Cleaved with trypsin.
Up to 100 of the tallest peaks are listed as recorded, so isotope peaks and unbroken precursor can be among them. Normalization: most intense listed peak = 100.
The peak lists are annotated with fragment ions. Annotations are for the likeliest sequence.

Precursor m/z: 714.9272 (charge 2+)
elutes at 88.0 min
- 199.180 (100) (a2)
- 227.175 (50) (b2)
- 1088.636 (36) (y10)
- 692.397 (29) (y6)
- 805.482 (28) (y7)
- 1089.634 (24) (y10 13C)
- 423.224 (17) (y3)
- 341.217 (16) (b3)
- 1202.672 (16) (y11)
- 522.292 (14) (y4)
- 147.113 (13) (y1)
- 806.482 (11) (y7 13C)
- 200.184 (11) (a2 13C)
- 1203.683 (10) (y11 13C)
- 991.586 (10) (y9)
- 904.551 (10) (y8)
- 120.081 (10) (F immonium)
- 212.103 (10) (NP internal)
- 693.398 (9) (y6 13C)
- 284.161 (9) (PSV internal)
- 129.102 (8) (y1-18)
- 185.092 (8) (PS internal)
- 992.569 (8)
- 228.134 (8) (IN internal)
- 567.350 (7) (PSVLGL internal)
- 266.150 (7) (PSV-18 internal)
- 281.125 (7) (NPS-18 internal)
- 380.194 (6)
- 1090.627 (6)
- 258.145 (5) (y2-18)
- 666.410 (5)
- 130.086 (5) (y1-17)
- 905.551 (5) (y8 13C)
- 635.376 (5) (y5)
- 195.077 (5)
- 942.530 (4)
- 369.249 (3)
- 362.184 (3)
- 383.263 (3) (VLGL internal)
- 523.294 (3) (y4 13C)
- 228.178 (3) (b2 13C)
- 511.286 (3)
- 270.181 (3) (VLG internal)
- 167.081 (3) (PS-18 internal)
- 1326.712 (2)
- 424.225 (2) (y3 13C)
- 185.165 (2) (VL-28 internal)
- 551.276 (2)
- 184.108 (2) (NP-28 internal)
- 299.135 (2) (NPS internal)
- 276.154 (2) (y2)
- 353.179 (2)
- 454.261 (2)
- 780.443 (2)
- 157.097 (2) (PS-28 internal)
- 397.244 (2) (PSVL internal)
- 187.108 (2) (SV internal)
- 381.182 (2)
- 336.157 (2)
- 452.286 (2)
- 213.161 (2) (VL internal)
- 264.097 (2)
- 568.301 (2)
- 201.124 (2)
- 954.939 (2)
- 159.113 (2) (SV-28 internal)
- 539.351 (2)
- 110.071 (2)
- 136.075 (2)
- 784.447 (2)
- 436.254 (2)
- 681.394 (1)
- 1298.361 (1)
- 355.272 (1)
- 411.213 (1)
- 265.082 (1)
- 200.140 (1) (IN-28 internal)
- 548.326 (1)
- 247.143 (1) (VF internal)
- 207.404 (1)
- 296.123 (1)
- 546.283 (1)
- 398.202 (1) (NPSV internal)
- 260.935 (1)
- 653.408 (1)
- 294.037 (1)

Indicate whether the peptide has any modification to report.
Negative.

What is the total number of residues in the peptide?
13 residues long.

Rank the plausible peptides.
LINPSVLGLVFEK
Probability: 0.99
Also possible: n/a

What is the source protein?
site-specific DNA-methyltransferase (adenine-specific) (BB451_02350, A0AB73QJH4, Helicobacter pylori), residues 429 to 441 (shared; other genes: 31).

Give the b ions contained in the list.
b2 and b3.

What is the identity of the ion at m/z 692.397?
The ion observed at m/z 692.397 is y6. It represents the last 6 residues (GLVFEK), charge 1+.